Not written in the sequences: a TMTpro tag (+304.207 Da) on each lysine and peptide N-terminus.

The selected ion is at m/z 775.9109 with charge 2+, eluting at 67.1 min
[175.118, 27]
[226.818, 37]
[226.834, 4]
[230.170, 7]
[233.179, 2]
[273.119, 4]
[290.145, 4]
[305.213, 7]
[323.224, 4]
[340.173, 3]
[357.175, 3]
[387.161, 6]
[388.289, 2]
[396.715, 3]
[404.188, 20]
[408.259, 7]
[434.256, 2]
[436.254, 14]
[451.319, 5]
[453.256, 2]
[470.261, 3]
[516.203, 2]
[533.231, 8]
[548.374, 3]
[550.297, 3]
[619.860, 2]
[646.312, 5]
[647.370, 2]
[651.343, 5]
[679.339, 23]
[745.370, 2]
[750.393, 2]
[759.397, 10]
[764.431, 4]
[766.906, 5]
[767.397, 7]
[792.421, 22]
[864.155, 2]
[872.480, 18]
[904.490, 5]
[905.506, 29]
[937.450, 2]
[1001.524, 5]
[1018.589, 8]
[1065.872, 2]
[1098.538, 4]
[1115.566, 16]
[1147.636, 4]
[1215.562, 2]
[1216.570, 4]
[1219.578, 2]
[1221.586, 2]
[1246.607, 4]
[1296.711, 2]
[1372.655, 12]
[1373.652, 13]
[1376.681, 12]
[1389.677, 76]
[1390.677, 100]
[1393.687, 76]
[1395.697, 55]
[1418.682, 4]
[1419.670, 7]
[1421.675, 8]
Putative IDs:
1. MNELLIENDR - weak, 50%
2. MNELLLENDR - weak, 50%
Leucine and isoleucine cannot be told apart here.
Observed mass: 1549.807 Da
Ions assigned under the best match:
175.118 → y1
273.119 → y2-17
290.145 → y2
305.213 → tag ion
357.175 → internal NEL
387.161 → y3-17
404.188 → y3
408.259 → a1
436.254 → b1
470.261 → internal NELL
516.203 → y4-17
533.231 → y4
550.297 → b2
646.312 → y5
651.343 → a3
679.339 → b3
759.397 → y6
764.431 → a4
766.906 → parent-18^2+
767.397 → parent-17^2+
792.421 → b4
872.480 → y7
905.506 → b5
1001.524 → y8
1018.589 → b6
1098.538 → y9-17
1115.566 → y9
1147.636 → b7

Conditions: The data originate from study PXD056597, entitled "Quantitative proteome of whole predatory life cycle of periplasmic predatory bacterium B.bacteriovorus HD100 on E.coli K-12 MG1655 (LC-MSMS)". Organism(s): Bdellovibrio bacteriovorus HD100. Recorded for this sample: strain: HD100 and K-12 MG1655; material: cell pellet; genotype: wild type; medium: Ca/HEPES buffer. Proteins were subjected to digestion with trypsin. For these measurements the instrument was Orbitrap Fusion Lumos.